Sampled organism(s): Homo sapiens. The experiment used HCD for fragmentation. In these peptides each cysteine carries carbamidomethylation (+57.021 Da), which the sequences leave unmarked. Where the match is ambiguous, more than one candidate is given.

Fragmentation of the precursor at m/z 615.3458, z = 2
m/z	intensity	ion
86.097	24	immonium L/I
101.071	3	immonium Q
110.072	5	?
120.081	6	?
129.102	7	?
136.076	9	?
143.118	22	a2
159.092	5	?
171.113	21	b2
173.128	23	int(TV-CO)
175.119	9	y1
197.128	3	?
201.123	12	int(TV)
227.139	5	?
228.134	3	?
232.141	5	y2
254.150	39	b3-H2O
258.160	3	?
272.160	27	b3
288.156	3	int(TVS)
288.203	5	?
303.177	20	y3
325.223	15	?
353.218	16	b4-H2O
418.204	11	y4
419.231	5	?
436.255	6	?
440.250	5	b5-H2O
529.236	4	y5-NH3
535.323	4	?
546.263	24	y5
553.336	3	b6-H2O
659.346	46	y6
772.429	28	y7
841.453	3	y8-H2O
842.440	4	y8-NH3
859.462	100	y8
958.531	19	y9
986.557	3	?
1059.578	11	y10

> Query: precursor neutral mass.
1228.677 Da, i.e. (m/z − 1.00728) × 2.

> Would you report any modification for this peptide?
The answer is no.

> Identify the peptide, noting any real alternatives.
{"GLTVSLIQDAGR": 0.99}

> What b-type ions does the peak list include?
b2 and b3.